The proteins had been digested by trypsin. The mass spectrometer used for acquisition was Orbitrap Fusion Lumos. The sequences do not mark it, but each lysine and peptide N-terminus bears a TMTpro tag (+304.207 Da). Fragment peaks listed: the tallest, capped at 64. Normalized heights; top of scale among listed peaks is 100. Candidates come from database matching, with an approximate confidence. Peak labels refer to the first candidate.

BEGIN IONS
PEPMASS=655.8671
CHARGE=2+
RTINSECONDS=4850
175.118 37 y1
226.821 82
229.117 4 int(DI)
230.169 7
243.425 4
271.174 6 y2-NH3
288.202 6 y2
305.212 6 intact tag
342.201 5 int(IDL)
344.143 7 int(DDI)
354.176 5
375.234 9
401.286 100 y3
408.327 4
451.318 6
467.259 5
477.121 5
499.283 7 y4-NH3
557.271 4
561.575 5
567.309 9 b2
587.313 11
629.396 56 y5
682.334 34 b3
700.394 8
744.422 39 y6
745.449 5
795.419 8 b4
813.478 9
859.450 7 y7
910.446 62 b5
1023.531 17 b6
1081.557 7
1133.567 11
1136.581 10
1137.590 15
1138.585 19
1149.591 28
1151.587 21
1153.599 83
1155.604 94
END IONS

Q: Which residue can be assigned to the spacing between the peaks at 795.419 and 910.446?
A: The gap is 115.027, which matches aspartate (D), residue mass 115.027.

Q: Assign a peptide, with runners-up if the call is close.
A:
#1 FDDIDLLR, probability 99%